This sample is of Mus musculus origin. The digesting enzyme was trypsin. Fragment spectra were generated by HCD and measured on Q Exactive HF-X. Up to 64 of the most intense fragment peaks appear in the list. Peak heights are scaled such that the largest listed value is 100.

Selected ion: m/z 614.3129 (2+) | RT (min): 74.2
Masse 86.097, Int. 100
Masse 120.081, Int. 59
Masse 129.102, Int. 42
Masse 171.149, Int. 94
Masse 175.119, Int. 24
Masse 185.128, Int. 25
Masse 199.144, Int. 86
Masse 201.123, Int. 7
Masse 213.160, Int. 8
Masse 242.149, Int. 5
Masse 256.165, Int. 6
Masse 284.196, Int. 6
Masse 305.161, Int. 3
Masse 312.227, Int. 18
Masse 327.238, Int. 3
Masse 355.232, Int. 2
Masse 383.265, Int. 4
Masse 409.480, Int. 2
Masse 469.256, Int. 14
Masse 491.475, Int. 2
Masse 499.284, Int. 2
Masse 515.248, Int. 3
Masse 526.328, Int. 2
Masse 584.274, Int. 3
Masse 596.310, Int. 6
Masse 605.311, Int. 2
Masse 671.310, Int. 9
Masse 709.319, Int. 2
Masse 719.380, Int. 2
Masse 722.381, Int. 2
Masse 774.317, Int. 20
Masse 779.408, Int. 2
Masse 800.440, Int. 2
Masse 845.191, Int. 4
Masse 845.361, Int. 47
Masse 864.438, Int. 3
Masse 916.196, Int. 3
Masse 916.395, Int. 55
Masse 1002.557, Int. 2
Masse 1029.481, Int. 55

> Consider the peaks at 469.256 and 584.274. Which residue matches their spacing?
They sit 115.018 apart, and that matches aspartate (D) (residue mass 115.027).

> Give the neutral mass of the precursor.
Neutral mass = 2 × (m/z − 1.00728) = 1226.611 Da.

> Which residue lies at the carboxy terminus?
Arginine [R].

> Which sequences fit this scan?
VVLAACSDFFR
Estimated confidence: high
Other possibilities: none

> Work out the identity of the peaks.
y1 at 175.119, y3 at 469.256, y4 at 584.274, y5 at 671.310, y6 at 774.317, y7 at 845.361, y8 at 916.395, y9 at 1029.481, y9^2 at 515.248, b2 at 199.144, b3 at 312.227, b4 at 383.265, y2-17 at 305.161, a2 at 171.149, prec-18^2 at 605.311, int. LA at 185.128, int. VL at 213.160, int. LAA at 256.165, int. VLA at 284.196, int. VLAA at 355.232, immonium L/I at 86.097, immonium F at 120.081

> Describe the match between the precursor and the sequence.
theoretical_mz=614.3132; error=-0.4 ppm.

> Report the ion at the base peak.
Peak m/z 86.097 -> immonium L/I: the immonium ion of leucine or isoleucine.